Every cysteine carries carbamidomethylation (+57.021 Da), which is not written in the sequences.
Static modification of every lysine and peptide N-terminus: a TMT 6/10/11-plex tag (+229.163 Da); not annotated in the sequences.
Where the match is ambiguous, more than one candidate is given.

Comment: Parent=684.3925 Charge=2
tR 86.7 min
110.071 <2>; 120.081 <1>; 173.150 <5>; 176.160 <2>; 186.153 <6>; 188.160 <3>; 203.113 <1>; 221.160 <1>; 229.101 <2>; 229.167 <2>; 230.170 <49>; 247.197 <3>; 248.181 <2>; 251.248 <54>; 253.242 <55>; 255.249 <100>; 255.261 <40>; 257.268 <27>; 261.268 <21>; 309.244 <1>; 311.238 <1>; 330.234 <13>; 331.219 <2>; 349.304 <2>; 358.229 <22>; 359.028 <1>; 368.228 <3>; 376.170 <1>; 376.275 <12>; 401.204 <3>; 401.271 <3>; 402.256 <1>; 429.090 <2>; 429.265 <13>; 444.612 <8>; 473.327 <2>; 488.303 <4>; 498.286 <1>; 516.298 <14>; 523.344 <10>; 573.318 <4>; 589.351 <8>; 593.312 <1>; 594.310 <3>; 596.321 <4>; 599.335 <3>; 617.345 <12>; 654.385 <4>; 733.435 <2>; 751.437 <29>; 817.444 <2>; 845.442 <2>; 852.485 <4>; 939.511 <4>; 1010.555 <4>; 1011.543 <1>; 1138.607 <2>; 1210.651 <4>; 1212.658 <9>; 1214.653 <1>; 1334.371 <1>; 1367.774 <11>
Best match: QASTPMFK
Match confidence: secure
Mods: only the fixed ones | Precursor error: +1.5 ppm | Backbone bonds with an ion: 7 of 7 | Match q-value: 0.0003
Peak annotations:
- y1 +K, 376.275
- y2 +F, 523.344
- y3 +M, 654.385
- y4 +P, 751.437
- y5 +T, 852.485
- y6 +S, 939.511
- y7 +A, 1010.555
- b1 +Q, 358.229
- b2 +A, 429.265
- b3 +S, 516.298
- b4 +T, 617.345
- b6 +PM, 845.442
- b3-18, 498.286
- b4-18, 599.335
- a1, 330.234
- a2, 401.271
- a3, 488.303
- a4, 589.351
- a6, 817.444
- prec, 1367.774
- internal PMF, 376.170
- imm F, 120.081
- tag ion, 230.170

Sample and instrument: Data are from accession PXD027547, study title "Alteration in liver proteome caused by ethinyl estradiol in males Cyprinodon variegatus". Sample: Cyprinodon variegatus. Proteins were subjected to digestion with trypsin. Instrument for these spectra: LTQ Orbitrap Elite.